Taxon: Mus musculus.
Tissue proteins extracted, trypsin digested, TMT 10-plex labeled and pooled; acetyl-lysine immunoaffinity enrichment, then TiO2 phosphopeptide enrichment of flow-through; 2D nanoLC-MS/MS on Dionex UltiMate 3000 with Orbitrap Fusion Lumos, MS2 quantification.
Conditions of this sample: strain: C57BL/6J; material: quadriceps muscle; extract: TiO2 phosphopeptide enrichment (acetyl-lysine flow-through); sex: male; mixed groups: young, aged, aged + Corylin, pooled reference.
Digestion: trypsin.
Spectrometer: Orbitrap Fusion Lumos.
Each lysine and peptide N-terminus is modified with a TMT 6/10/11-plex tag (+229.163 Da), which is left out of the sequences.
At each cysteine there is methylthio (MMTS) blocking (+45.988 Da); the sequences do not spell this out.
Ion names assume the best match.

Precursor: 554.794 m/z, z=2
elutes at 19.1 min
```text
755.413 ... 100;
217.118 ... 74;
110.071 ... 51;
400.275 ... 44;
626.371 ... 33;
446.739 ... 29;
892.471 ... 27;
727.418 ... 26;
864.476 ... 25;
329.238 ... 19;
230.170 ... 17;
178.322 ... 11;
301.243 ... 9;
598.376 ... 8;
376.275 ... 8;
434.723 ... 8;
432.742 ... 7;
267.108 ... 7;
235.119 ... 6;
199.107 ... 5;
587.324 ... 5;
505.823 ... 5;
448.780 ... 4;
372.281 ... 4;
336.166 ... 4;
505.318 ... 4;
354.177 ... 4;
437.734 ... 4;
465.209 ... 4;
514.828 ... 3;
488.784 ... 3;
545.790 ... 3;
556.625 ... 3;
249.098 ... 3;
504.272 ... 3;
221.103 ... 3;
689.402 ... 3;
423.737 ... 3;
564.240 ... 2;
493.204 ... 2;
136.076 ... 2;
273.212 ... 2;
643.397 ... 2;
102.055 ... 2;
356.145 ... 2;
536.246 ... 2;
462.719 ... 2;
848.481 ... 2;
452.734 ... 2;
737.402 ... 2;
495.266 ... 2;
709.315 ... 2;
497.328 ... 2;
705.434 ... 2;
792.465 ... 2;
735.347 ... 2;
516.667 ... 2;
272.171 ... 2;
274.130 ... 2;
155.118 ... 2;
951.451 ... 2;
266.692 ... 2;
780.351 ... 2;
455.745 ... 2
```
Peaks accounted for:
ion	m/z
y2	217.118
y3	354.177
y6	709.315
y7	780.351
b1	329.238
b2	400.275
b3	497.328
b4	626.371
b5	755.413
b6	892.471
b6(2+)	446.739
b7(2+)	495.266
y1-H2O	102.055
y2-H2O	199.107
y3-H2O	336.166
y4-H2O	465.209
b5-H2O	737.402
b6-H2O(2+)	437.734
a1	301.243
a2	372.281
a4	598.376
a5	727.418
a6	864.476
precursor-H2O(2+)	545.790
internal HP	235.119
internal EH-H2O	249.098
internal EH	267.108
internal PEE	356.145
internal PEEH	493.204
imm H	110.071
whole tag	230.170
Candidate peptides:
  VAPEEHPT - very high
Modifications: only the fixed ones
Molecular formula: C46[13C]4H78N11[15N]O16
Calculated mass: 1107.5763 Da
Share of listed intensity explained: 83%
Neutral mass: 1107.573 Da
Cleavage: one end was not made by the enzyme
Residues whose order the peaks leave open: none